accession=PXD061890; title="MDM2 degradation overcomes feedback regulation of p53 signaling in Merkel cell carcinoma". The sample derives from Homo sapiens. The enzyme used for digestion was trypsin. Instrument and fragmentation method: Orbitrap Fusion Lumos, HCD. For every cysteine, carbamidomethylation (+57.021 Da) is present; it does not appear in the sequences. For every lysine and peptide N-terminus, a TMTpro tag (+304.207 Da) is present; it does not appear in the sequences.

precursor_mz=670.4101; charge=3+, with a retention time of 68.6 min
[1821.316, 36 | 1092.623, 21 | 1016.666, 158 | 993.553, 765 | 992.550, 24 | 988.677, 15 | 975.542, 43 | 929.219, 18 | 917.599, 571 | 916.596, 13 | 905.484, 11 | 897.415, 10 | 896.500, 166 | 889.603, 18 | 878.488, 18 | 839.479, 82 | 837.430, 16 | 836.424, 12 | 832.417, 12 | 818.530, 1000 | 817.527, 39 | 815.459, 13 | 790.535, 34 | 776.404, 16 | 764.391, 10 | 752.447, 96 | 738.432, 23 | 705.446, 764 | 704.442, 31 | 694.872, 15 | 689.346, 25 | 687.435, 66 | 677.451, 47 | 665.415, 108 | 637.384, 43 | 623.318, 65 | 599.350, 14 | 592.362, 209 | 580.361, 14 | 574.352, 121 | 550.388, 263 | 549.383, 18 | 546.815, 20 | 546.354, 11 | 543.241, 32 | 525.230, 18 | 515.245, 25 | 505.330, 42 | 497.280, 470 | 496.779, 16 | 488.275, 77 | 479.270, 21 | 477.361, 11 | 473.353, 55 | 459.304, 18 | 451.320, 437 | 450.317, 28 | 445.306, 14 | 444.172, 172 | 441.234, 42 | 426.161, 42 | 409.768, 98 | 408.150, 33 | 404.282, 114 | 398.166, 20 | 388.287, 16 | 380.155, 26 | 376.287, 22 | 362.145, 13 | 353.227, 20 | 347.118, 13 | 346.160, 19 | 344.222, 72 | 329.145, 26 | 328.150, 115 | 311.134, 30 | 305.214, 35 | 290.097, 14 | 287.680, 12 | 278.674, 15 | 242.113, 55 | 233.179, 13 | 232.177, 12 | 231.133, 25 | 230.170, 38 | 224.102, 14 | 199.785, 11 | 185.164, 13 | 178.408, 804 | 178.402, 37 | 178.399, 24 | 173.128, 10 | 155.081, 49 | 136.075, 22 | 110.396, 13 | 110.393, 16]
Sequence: VTSLLVVPGSSDVK
Certainty: 0.99
Formula: C78[13C]14H159N17[15N]4O27
Calculated monoisotopic mass: 2008.2065 Da
Bonds covered: 13 of 13
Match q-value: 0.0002
Protein match: Protein NYNRIN (NYNRIN, Q9P2P1)
Position in protein: 456-469
Organism: Homo sapiens
Precursor neutral mass: 2008.208 Da
Order taken from the database: none
Assignments: 451.32 [y1]; 550.39 [y2]; 665.42 [y3]; 752.45 [y4]; 839.48 [y5]; 896.50 [y6]; 993.55 [y7]; 497.28 [y7++]; 1092.62 [y8]; 546.82 [y8++]; 404.28 [b1]; 505.33 [b2]; 592.36 [b3]; 705.45 [b4]; 818.53 [b5]; 917.60 [b6]; 1016.67 [b7]; 878.49 [y6-H2O]; 975.54 [y7-H2O]; 488.28 [y7-H2O++]; 574.35 [b3-H2O]; 687.44 [b4-H2O]; 376.29 [a1]; 677.45 [a4]; 790.54 [a5]; 889.60 [a6]; 988.68 [a7]; 155.08 [PG internal]; 224.10 [PGS-H2O internal]; 242.11 [PGS internal]; 290.10 [SSD internal]; 329.15 [PGSS internal]; 347.12 [GSSD internal]; 444.17 [PGSSD internal]; 543.24 [PGSSDV internal]; 305.21 [tag ion]